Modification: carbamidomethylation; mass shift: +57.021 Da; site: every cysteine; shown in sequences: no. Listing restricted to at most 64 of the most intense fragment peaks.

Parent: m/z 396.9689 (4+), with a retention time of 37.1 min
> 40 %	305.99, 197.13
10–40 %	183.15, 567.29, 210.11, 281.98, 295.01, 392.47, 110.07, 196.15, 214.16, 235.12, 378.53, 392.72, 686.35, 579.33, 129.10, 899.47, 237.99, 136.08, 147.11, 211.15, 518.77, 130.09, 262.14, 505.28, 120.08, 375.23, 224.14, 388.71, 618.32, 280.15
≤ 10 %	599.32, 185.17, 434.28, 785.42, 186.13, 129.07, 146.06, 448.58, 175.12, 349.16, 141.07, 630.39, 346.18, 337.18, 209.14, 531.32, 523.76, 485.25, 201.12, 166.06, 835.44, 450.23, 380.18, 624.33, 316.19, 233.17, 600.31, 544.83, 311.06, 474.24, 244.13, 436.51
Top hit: QLPLPHNVSSHLDK
Probability correct: 0.99
Modifications: none
Molecular formula: C70H113N21O21
Protein: Hypoxia-inducible factor 1-alpha (HIF1A, Q16665)
What each peak is:
mz,ion
110.07,immonium H
129.10,y1-H2O
130.09,y1-NH3
147.11,y1
214.16,a2
224.14,b2-H2O
244.13,y2-H2O
262.14,y2
346.18,y9^3
349.16,internal PHN
375.23,y3
378.53,y10^3
392.47,precursor-H2O^4
392.72,precursor-NH3^4
434.28,b4-H2O
448.58,y12^3
450.23,y8^2
518.77,y9^2
567.29,y10^2
599.32,y5
686.35,y6
785.42,y7
899.47,y8

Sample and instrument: The analysed material came from Homo sapiens. Precursor fragmentation: HCD.